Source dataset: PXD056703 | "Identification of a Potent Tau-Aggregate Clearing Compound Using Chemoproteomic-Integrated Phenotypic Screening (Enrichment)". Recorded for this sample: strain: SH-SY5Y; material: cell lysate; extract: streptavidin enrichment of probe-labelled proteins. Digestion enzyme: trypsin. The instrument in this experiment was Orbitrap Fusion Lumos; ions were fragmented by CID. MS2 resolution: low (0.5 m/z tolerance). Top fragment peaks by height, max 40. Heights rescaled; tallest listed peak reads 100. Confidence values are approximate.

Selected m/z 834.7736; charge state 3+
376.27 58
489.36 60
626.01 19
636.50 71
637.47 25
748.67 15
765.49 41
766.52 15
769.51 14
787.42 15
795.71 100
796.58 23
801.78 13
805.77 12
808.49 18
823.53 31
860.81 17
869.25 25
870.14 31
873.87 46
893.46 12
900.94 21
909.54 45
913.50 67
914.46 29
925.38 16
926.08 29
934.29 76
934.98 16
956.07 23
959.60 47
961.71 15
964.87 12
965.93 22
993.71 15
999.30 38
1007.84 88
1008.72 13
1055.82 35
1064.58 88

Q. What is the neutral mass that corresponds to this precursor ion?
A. First m/z − 1.00728, then × 3: 2501.299 Da.

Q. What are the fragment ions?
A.
376.27: y1
489.36: y2
636.50: y3
765.49: y4
893.46: y5
626.01: y8++
795.71: y11++
873.87: y12++
965.93: y14++
913.50: b8
748.67: b13++
934.29: b16++
1007.84: b17++
805.77: b14++ or y18+++
637.47: y3 M+1
766.52: y4 M+1
914.46: b8 M+1

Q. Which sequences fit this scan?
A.
- SLDQEIARPLENENQEFLK[+229.1629] (99%)

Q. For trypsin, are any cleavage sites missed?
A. None.

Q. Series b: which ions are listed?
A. b8, b13, b16 and b17.